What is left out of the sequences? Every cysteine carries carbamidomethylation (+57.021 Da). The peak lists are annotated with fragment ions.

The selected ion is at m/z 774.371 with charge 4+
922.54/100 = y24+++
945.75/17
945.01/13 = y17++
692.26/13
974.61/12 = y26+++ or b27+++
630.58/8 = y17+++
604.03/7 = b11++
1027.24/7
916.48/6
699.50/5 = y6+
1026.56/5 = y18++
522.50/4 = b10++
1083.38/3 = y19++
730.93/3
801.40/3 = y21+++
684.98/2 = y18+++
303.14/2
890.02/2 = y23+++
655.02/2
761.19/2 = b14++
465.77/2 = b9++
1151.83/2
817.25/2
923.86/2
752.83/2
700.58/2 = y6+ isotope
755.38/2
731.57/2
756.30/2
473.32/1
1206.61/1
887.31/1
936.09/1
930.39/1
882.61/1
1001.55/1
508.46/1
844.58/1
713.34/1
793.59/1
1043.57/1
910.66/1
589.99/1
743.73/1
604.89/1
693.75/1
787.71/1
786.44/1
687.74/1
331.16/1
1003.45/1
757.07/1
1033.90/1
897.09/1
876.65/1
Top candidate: SSGVPHEVHIYPGCSHAFMNTSPEAVKR
Conf.: 99%
Modifications: only the fixed ones
Formula: C134H204N40O41S2
Bond coverage: 8 of 27
Stretches of unproven order: S1-V4, H6-E7, V8-H9, P12-C14, S15-S22, P23-R28

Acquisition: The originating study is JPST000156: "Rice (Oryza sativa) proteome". The sample derives from Oryza sativa. Tryptic digests of cultured rice cell proteins, optionally fractionated by SCX or IEF; nanoLC-MS/MS on an LTQ Orbitrap hybrid ion trap-orbitrap. Sample conditions: material: undifferentiated cultured cells; extract: tryptic digest. The proteins were cleaved with trypsin. Instrument: LTQ Orbitrap. Low-resolution MS/MS; allow 0.5 m/z on fragment masses.